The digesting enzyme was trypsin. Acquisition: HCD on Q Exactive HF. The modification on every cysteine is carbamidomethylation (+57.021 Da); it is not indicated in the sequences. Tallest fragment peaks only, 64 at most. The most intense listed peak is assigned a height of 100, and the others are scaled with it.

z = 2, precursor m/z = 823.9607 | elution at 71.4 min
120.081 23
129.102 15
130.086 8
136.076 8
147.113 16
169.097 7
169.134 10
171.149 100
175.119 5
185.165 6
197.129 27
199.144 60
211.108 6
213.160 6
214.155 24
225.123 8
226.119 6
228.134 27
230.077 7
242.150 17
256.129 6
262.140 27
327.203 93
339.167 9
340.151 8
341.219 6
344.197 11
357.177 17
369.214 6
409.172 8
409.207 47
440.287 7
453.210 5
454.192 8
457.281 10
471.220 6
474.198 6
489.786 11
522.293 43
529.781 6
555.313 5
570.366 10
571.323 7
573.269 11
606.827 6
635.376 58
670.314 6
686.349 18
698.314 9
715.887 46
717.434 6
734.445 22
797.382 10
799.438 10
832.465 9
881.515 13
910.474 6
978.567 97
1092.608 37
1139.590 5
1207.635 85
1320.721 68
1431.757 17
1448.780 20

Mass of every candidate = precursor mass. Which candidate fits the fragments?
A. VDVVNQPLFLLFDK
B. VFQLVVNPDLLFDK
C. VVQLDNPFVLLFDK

VVQLDNPFVLLFDK, choice C. How many b and y ions does each candidate match? 5 for A, 5 for B and 17 for C.

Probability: 0.99
Peak identities: 147.113 -> y1 +K | 262.140 -> y2 +D | 409.207 -> y3 +F | 522.293 -> y4 +L | 635.376 -> y5 +L | 734.445 -> y6 +V | 881.515 -> y7 +F | 978.567 -> y8 +P | 489.786 -> y8(2+) | 1092.608 -> y9 +N | 1207.635 -> y10 +D | 1320.721 -> y11 +L | 1448.780 -> y12 +Q | 199.144 -> b2 +VV | 327.203 -> b3 +Q | 440.287 -> b4 +L | 555.313 -> b5 +D | 129.102 -> y1-H2O | 130.086 -> y1-NH3 | 1431.757 -> y12-NH3 | 715.887 -> y12-H2O(2+) | 171.149 -> a2 | 185.165 -> internal VL-CO | 213.160 -> internal VL | 214.155 -> internal QL-CO | 228.134 -> internal VQ | 230.077 -> internal DN | 242.150 -> internal QL | 341.219 -> internal VQL | 344.197 -> internal PFV | 357.177 -> internal QLD | 457.281 -> internal PFVL | 471.220 -> internal QLDN | 474.198 -> internal DNPF | 570.366 -> internal PFVLL | 717.434 -> internal PFVLLF | 120.081 -> immonium F